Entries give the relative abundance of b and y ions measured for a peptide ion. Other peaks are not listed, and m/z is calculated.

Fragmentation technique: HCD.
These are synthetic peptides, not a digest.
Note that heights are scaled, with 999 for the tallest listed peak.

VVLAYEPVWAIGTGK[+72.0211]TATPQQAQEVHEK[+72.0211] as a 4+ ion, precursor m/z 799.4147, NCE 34
1538.745=137 <y13>, 1437.697=141 <y12>
1366.660=192 <y11>, 1265.612=999 <y10>
1162.579=71 <y20++>, 1128.609=70 <b10>
1040.501=163 <y8>, 1034.021=50 <y18++>
977.479=189 <y17++>, 912.442=263 <y7>
898.445=52 <y15++>, 871.492=136 <b8>
841.405=124 <y6>, 769.876=110 <y13++>
713.346=103 <y5>, 683.833=126 <y11++>
675.371=113 <b6>, 633.310=325 <y10++>
383.265=113 <b4>, 312.228=206 <b3>
199.144=551 <b2>, 110.071=60 <y1++>

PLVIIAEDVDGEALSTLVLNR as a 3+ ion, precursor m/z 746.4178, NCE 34
1322.684=125 <b13>, 1287.690=86 <y12>
1251.647=145 <b12>, 1172.663=66 <y11>
1122.604=100 <b11>, 1115.642=44 <y10>
1065.583=122 <b10>, 986.599=286 <y9>
950.556=145 <b9>, 915.562=441 <y8>
851.487=278 <b8>, 802.478=999 <y7>
736.460=126 <b7>, 715.446=393 <y6>
614.398=277 <y5>, 607.418=173 <b6>
536.381=310 <b5>, 501.314=502 <y4>
423.297=411 <b4>, 402.246=303 <y3>
310.213=433 <b3>, 289.162=163 <y2>
211.144=277 <b2>, 175.119=313 <y1>

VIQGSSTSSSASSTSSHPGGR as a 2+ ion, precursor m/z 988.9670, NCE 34
1636.716=298 <y18>, 1579.694=179 <y17>
1492.662=247 <y16>, 1405.630=248 <y15>
1304.583=308 <y14>, 1217.551=360 <y13>
1130.518=340 <y12>, 1043.486=213 <y11>
972.449=388 <y10>, 885.417=172 <y9>
882.891=291 <y19++>, 798.385=126 <y8>
697.338=154 <y7>, 523.274=160 <y5>
386.215=999 <y4>, 213.160=160 <b2>